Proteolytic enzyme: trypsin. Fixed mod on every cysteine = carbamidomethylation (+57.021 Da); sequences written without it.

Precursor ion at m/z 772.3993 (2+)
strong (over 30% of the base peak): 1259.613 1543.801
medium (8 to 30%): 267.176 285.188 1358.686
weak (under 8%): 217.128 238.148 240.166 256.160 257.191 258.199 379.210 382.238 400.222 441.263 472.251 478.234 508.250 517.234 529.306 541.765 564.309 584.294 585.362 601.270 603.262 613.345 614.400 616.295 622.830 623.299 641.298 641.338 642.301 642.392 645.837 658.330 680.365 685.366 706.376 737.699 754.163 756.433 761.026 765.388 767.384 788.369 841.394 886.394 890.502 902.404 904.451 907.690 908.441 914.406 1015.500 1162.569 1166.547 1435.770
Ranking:
1. GKVPFINFFDGFR (prob. 0.99)
PTMs: none
Formula: C76H106N18O17
Calculated monoisotopic mass: 1542.7983 Da
Precursor mass error: -9.2 ppm
Share of listed intensity explained: 83%
Bond coverage: 8 of 12
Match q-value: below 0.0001
Neutral mass: 1542.784 Da
Annotated peaks: a3+ = 257.191, b3-H2O+ = 267.176, b3+ = 285.188, y3+ = 379.210, b4+ = 382.238, internal PFIN = 472.251, y8++ = 508.250, b5+ = 529.306, a6+ = 614.400, y5-H2O+ = 623.299, y5+ = 641.298, b6+ = 642.392, b7+ = 756.433, y6+ = 788.369, y7+ = 902.404, y8+ = 1015.500, y9+ = 1162.569, y10+ = 1259.613, y11+ = 1358.686, parent+ = 1543.801